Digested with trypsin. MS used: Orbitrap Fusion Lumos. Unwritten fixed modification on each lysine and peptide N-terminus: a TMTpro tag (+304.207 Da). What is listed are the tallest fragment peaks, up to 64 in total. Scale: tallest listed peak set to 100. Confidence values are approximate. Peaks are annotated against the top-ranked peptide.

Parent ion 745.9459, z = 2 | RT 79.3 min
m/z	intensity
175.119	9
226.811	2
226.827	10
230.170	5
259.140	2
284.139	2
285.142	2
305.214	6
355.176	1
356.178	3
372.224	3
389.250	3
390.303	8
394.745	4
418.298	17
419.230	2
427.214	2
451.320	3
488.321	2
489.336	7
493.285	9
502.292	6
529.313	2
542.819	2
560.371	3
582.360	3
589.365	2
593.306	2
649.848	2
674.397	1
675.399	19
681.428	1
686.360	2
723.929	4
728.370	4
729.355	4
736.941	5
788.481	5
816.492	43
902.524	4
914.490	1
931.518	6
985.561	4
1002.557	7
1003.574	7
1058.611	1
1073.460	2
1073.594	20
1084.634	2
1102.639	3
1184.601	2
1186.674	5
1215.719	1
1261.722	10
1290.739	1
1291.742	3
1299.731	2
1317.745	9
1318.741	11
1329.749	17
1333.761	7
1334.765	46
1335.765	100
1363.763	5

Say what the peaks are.
  175.119 y_1
  259.140 y_2-17
  305.214 tag ion
  372.224 y_3-17
  389.250 y_3
  390.303 a_1
  418.298 b_1
  488.321 y_4
  489.336 b_2
  560.371 b_3
  589.365 y_5
  675.399 b_4
  736.941 precursor-18^2+
  788.481 b_5
  816.492 y_7
  902.524 b_6
  914.490 y_8-17
  931.518 y_8
  985.561 b_7-18
  1002.557 y_9
  1003.574 b_7
  1073.594 y_10
  1084.634 b_8-18
  1102.639 b_8
  1215.719 b_9

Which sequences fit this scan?
LAADLNTVLTR, probability 0.99

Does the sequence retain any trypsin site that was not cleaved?
No missed cleavages.

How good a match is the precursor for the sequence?
Using the theoretical m/z of 745.9467, one obtains an error of -1.1 ppm.

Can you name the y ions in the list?
y1, y3, y4, y5, y7, y8, y9 and y10.